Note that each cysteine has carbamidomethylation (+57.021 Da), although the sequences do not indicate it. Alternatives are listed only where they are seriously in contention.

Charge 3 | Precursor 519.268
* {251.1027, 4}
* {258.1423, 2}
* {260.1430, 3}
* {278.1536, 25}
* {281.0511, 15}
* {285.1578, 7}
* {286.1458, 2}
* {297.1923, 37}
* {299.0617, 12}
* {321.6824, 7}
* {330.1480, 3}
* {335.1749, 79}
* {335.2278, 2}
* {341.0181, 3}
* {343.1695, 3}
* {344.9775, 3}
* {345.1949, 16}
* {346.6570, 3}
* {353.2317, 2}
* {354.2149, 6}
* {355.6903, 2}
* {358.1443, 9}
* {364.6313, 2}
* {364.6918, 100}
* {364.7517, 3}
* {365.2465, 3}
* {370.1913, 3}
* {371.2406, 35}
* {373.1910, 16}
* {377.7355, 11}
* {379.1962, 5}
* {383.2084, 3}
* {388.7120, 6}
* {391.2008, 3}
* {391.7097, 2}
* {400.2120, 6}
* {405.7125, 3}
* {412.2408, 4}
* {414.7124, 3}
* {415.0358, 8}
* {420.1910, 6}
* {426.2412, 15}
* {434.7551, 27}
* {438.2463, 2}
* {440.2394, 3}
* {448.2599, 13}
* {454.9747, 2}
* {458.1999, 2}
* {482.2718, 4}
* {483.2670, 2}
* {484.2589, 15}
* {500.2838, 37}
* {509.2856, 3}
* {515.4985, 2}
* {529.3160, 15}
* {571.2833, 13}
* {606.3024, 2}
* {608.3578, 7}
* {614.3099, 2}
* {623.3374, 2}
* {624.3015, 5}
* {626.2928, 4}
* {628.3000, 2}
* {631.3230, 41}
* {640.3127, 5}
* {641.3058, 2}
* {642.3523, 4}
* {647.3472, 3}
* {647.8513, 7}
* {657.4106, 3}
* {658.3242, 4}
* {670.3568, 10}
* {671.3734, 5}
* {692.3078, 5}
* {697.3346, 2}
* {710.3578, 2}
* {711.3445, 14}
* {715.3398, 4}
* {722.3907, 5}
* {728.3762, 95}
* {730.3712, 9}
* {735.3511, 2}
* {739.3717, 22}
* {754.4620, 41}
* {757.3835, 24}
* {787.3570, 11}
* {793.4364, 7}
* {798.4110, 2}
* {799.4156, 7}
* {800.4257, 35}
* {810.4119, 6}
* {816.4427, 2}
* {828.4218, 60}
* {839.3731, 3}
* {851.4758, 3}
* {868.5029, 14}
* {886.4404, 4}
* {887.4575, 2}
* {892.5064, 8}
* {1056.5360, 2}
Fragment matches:
286.1458  b5(2+)
353.2317  y3-H2O
354.2149  y3-NH3
355.6903  y6-H2O(2+)
358.1443  int(PME)
364.6918  y6(2+)
370.1913  b7-H2O(2+)
371.2406  y3
379.1962  b7(2+)
391.2008  y7-H2O(2+)
400.2120  y7(2+)
405.7125  b8-H2O(2+)
414.7124  b8(2+)
458.1999  int(DRGE)
482.2718  y4-H2O
484.2589  y9-H2O(2+)
500.2838  y4
571.2833  b5
631.3230  y5
670.3568  b6
711.3445  y6-NH3
728.3762  y6
739.3717  b7-H2O
757.3835  b7
799.4156  y7
800.4257  a8
810.4119  b8-H2O
828.4218  b8
886.4404  y8
Leading candidate: LDRGEVSAPMEPVR
Probability: 0.99
Mods: none
Formula: C65H110N20O22S
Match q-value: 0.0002
From protein: exoribonuclease II (MXAN_0024, Q1DGB6)
Location: 307-320
Taxon: Myxococcus xanthus
Order taken from the database: L1-E5, P12-R14

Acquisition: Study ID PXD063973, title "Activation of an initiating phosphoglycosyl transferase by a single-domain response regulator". The specimen is from Myxococcus xanthus DK 1622. The sample: strain: DK1622 background; material: cells. Cleavage enzyme: trypsin. Mass spectrometer: Orbitrap Exploris 480. Fragmentation method: HCD.